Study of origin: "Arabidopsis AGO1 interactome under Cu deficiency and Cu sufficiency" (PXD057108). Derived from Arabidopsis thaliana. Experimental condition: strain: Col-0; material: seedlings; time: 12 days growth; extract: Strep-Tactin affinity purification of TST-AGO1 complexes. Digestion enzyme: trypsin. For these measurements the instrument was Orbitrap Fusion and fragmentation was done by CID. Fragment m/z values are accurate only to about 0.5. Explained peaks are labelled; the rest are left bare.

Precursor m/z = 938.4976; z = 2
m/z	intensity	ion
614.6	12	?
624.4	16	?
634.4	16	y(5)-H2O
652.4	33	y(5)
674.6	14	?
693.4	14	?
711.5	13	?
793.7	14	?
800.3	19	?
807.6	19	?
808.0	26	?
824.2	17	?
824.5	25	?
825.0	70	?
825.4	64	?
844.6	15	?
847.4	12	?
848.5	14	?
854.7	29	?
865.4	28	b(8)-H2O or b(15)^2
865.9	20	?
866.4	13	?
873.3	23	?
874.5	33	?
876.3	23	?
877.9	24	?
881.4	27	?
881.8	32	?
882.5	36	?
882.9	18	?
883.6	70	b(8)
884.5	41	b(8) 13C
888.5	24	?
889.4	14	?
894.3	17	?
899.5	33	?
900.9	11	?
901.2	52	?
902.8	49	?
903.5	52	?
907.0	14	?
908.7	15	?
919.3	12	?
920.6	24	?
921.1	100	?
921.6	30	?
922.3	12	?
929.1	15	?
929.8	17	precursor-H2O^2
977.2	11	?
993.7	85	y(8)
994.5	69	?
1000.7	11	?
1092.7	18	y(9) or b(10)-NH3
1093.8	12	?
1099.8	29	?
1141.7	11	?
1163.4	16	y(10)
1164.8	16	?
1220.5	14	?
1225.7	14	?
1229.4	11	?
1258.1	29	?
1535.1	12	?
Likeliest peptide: TLKEIQAVPEDEGYRK
Confidence: 90%
Next best: n/a
Chemical formula: C82H134N22O28
Calculated mass: 1874.9738 Da
Mass error: +3.7 ppm
Share of listed intensity explained: 19%
Bonds covered: 3 of 15
Order not fixed by the main ion series: T1-Q6, A7-V8, P9-D11, E12-K16